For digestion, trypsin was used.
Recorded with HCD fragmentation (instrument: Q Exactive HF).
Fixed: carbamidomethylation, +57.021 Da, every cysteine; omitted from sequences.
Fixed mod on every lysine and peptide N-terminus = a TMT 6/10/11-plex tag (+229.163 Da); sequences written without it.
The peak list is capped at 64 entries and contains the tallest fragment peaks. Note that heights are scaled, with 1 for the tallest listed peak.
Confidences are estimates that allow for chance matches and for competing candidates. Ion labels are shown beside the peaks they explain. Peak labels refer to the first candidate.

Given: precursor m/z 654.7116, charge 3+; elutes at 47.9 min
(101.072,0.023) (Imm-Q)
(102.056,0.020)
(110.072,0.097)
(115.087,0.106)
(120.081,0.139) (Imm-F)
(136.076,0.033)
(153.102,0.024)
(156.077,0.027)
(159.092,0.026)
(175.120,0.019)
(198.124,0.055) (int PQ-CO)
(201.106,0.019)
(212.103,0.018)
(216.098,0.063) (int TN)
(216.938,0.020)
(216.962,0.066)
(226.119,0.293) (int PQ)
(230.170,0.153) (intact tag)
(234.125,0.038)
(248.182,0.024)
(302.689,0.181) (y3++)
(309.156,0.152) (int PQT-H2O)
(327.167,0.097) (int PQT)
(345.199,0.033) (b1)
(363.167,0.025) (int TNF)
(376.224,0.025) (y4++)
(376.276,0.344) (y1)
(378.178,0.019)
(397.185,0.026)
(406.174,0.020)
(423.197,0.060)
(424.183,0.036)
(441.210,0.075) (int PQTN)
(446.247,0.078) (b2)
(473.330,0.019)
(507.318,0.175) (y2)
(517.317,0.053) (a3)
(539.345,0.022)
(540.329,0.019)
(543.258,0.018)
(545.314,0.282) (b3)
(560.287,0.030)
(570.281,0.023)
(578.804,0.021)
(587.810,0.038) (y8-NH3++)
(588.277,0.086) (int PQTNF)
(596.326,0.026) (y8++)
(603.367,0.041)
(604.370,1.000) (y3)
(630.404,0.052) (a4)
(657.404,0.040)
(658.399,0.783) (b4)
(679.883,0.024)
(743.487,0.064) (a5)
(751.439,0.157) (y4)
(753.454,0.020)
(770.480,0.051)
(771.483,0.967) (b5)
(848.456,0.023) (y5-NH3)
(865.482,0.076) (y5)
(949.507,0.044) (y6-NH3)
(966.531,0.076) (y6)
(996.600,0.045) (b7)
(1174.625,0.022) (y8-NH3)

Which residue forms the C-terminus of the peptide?
K (lysine).

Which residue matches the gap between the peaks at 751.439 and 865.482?
A gap of 114.043 fits asparagine (N), residue mass 114.043.

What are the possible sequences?
DTVLLPQTNFPMK (99%)